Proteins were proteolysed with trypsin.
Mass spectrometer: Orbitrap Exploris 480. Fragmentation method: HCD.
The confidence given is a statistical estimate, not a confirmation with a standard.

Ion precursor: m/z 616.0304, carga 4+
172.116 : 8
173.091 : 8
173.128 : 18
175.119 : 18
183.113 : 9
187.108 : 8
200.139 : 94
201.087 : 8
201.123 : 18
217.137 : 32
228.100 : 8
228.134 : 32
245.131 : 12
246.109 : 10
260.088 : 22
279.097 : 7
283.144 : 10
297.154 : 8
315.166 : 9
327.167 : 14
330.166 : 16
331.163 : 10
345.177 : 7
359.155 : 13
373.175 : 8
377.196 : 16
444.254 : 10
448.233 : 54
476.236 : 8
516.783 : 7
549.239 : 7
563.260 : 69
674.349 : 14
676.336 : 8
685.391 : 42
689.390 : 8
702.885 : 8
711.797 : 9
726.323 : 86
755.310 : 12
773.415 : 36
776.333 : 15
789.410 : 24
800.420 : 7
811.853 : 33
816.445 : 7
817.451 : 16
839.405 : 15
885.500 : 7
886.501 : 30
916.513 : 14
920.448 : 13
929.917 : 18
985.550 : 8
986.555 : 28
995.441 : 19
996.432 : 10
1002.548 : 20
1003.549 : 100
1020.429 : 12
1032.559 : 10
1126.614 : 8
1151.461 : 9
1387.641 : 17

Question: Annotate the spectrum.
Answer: y1 (175.119), y3 (377.196), y4 (448.233), y5 (563.260), y6 (726.323), y7 (839.405), y13 (1387.641), y17++ (929.917), y18++ (995.441), b2 (201.123), b4 (373.175), b15++ (776.333), b16++ (811.853), b2-H2O (183.113), a2 (173.128), a4 (345.177), internal-SGD (260.088), internal-SGDV (359.155), internal-PHGDAA (549.239)

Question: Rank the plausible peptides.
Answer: ISGDVMGNYHPHGDAAIYDAMAR - 99%
Another precursor seems to contribute: NISVQVIDDVK [z=2] - b2 (228.134), b3 (315.166), y4 (476.236), y7 (816.445), y9 (1002.548)